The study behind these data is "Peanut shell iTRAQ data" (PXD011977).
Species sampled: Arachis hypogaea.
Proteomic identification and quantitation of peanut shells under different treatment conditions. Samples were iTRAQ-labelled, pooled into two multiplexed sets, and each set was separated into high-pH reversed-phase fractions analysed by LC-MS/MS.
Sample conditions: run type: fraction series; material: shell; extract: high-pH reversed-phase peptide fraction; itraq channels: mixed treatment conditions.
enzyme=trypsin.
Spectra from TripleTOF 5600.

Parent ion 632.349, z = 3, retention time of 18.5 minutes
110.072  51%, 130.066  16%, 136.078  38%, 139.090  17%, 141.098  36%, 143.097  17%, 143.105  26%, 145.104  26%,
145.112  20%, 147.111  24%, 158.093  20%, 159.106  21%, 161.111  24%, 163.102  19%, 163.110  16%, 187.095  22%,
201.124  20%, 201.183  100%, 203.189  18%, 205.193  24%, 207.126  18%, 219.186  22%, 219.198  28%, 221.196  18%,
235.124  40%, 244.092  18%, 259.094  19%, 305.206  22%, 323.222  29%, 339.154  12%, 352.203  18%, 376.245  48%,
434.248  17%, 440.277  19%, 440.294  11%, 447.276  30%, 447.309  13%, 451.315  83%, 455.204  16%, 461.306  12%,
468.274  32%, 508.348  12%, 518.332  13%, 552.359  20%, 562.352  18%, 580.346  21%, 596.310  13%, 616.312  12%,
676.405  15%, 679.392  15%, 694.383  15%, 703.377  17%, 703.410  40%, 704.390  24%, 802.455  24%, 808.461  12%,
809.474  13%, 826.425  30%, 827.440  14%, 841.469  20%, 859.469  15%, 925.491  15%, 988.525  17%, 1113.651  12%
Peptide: [iTRAQ8plex]-AAANAVGEVDLEK[iTRAQ8plex]
Certainty: 0.99
Elemental formula: C68[13C]14H139N21[15N]2O27 | Calculated monoisotopic mass: 1894.0621 Da | Matched intensity: 23% | Bond coverage: 9 of 12 | Residues whose order the peaks leave open: A3-A5, D10-L11
Fragment matches: b1 376.245, b2 447.276, y1 451.315, y2-H2O 562.352, y2 580.346, y3-NH3 676.405, b5 703.410, b6 802.455, y4 808.461, b7-H2O 841.469, b7 859.469, b8 988.525